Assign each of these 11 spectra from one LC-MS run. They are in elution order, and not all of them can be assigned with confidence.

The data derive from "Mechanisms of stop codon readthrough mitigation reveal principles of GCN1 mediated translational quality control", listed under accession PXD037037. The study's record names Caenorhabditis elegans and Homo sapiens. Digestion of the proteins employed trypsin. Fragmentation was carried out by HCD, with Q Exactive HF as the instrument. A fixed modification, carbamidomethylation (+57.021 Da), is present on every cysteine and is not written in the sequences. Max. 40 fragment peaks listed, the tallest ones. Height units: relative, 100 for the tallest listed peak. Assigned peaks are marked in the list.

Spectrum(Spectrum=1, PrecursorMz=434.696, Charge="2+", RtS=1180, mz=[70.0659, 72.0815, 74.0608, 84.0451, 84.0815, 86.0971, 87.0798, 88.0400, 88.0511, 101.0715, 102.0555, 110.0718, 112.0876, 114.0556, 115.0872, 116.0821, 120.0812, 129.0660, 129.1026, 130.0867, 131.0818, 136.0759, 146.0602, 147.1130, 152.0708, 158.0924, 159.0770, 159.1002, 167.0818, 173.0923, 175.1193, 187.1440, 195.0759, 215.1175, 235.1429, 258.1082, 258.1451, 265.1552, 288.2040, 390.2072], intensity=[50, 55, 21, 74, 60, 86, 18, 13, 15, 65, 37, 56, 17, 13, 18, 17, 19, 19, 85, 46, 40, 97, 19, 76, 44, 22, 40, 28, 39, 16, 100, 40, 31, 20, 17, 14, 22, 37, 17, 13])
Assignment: unassigned

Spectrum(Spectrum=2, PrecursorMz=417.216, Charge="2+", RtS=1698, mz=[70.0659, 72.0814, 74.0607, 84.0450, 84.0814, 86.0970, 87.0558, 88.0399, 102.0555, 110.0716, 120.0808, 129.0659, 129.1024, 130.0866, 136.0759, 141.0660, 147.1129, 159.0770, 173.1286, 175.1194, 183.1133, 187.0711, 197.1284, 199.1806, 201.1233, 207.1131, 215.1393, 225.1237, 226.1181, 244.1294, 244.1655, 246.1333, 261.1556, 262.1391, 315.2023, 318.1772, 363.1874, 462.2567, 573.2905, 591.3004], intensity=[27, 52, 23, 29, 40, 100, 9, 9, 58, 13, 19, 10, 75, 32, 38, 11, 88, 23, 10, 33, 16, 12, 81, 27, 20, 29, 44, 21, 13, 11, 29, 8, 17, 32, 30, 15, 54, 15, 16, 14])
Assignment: unknown

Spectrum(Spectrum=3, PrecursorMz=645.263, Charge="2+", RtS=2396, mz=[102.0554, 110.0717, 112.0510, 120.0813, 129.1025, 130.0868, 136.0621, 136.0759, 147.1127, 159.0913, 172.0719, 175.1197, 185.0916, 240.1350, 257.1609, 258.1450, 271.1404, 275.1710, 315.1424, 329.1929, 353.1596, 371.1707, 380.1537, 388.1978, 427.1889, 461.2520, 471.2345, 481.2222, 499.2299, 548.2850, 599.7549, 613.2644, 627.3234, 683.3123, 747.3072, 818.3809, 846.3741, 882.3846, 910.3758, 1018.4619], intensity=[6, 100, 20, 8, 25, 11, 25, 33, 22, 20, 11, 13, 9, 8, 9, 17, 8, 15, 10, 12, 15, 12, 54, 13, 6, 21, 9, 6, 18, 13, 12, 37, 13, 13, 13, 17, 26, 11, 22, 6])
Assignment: no confident match

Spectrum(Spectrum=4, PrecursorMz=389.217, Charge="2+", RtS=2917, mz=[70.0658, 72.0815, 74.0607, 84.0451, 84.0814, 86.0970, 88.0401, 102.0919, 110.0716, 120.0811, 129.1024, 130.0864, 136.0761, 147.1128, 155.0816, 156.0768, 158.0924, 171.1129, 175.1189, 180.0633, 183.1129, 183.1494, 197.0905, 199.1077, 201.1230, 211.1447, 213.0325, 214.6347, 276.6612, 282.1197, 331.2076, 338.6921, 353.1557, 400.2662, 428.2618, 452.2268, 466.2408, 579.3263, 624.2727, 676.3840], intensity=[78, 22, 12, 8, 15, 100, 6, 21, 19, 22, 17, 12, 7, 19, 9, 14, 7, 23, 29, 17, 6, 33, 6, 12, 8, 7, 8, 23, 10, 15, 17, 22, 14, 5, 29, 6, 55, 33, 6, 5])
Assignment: no reliable match
Part of the spectrum fits: SGHAVGDIPGVR (3+, m/z 388.88): 175.1189 y1, 282.1197 b3, 331.2076 y3, 353.1557 b4, 428.2618 y4, 452.2268 b5, 624.2727 b7

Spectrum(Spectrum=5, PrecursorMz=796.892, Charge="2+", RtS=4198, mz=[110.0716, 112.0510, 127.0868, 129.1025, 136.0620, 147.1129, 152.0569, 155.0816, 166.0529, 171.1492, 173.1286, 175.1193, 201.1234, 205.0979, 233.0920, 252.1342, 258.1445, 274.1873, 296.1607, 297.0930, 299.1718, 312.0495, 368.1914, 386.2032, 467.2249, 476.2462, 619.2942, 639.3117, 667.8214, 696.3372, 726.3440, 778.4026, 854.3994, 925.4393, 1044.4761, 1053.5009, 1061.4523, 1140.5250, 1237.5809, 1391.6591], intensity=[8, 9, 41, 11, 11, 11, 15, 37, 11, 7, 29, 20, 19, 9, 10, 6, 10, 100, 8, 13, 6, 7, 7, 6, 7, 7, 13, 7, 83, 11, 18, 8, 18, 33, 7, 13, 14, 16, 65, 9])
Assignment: no reliable match

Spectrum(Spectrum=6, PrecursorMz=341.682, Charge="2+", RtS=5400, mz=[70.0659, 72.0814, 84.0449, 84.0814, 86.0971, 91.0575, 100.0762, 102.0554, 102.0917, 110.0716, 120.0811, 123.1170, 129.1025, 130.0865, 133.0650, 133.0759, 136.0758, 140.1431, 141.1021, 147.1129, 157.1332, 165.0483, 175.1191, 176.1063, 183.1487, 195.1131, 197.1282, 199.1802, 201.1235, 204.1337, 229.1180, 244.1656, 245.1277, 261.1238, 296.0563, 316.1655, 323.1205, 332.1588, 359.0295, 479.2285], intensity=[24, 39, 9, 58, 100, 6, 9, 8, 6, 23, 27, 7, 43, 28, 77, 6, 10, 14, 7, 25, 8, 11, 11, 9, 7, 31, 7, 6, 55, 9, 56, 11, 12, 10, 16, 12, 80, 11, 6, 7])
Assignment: no reliable match

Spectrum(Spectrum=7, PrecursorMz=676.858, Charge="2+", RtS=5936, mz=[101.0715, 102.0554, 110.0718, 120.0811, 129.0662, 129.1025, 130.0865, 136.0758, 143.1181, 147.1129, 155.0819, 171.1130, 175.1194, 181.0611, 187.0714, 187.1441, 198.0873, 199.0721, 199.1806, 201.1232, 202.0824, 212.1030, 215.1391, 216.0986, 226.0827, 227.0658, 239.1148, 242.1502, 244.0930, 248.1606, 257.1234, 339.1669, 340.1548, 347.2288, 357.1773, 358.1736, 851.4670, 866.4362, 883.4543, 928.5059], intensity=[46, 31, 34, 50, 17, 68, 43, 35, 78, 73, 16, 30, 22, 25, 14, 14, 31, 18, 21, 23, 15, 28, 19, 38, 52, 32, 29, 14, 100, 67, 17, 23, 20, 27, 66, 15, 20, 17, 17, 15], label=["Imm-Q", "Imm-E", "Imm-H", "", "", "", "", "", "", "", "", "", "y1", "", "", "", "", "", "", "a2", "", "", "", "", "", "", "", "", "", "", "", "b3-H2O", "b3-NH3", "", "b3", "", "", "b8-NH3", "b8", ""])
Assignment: VEQLAGERHGTR
Confidence: toss-up

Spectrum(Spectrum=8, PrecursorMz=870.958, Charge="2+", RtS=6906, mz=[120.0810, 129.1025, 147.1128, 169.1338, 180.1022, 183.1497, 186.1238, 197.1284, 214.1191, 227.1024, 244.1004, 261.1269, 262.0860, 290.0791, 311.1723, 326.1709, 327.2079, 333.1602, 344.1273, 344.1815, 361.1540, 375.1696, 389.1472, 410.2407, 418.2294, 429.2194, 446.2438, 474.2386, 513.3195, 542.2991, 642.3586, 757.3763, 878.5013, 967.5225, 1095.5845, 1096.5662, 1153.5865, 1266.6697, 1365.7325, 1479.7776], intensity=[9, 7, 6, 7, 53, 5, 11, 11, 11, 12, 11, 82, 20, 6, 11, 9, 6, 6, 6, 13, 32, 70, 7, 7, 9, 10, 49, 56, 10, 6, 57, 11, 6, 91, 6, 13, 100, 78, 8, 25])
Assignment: unidentified

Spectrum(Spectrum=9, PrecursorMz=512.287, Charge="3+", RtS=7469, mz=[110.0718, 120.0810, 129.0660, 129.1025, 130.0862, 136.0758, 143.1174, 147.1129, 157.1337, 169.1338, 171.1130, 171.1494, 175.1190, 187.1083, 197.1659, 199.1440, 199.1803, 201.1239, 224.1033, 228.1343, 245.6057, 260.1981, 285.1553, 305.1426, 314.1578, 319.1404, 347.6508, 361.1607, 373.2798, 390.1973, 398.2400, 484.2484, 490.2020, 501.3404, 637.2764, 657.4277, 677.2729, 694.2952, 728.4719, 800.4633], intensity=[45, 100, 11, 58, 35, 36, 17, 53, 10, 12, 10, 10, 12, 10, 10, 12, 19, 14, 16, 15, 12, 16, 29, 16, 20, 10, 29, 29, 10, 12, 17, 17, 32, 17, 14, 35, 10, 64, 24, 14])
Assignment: no reliable match

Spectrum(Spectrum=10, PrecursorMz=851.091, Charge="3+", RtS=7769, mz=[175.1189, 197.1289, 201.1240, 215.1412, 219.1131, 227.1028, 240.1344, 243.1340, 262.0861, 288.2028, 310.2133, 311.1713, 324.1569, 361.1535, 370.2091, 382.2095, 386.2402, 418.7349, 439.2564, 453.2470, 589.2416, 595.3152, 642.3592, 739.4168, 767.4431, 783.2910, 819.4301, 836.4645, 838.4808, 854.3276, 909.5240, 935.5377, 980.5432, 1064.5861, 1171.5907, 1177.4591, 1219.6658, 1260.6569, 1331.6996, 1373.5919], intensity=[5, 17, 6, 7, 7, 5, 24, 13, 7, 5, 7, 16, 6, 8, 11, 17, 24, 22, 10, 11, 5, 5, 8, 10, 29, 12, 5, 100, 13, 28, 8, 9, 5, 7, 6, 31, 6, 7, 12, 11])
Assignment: unassigned

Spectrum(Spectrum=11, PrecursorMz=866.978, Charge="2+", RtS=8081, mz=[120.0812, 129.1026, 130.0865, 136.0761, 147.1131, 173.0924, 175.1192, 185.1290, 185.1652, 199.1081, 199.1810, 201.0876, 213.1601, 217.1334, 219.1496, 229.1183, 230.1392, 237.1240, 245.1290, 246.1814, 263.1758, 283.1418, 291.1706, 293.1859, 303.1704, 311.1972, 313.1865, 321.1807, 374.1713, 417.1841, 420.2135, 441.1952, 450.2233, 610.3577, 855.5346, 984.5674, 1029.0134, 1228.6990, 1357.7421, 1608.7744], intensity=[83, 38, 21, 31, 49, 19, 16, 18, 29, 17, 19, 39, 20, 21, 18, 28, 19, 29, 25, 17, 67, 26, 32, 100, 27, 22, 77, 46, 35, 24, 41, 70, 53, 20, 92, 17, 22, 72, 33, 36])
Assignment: none found